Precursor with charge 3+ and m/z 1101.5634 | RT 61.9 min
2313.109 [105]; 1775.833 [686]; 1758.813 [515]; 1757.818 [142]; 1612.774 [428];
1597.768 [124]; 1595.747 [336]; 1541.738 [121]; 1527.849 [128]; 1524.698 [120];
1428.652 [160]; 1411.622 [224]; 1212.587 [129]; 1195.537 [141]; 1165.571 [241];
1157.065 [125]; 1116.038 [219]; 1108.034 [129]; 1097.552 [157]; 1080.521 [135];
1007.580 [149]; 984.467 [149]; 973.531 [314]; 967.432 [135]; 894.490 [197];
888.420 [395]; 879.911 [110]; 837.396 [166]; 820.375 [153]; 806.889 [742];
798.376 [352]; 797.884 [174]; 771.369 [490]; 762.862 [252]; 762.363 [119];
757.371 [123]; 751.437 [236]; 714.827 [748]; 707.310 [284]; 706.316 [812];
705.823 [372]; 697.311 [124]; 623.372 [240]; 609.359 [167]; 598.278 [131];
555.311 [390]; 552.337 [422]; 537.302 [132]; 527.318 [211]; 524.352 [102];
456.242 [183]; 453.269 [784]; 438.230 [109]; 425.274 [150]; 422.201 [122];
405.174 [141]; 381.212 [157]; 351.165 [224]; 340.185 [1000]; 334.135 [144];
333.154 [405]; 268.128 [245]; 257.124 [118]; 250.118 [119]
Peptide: QFSSHHLFLDTDLAYPTSIGVPLELVAQGF (prob. 90%)
Mods: none; Formula: C154H228N36O45; Calculated mass: 3301.6659 Da; Neutral mass: 3301.668 Da; Termini: one end was not made by the enzyme
Marked peaks: 340.185 PLE internal, 453.269 PLEL internal, 714.827 b12++, 806.889 b14++, 1775.833 b15, 1758.813 b15-NH3, 771.369 b13++, 1612.774 b14, 552.337 PLELV internal, 333.154 y3-H2O, 888.420 b15++, 555.311 PTSIGV internal, 705.823 b12-H2O++, 798.376 b14-NH3++, 1595.747 b14-NH3, 973.531 y9, 762.862 b13-NH3++, 1165.571 b21++, 623.372 PLELVA internal, 351.165 y3, 1411.622 b12-NH3, 1116.038 b20++, 456.242 PTSIG internal, 797.884 b14-H2O++, 837.396 b7, 1428.652 b12, 1097.552 b9, 820.375 b7-NH3, 984.467 b8, 334.135 y3-NH3, 1757.818 b15-H2O, 405.174 y4-NH3, 967.432 b8-NH3, 1080.521 b9-NH3, 598.278 b10-NH3++, 1212.587 b10, 1527.849 y15, 1157.065 b21-NH3++, 422.201 y4, 1541.738 b13, 1524.698 b13-NH3, 762.363 b13-H2O++, 257.124 AQG internal, 879.911 b15-NH3++, 2313.109 b21-NH3

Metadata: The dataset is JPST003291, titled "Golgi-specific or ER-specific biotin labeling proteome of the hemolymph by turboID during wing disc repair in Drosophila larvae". The sample was obtained from Drosophila melanogaster. Sample conditions: material: larval hemolymph; genotype: fat body Mgat2-V5-TurboID (Golgi-targeted); treatment: wing disc ablation. The digest was prepared with trypsin. The spectra come from Q Exactive, and fragmentation was by HCD.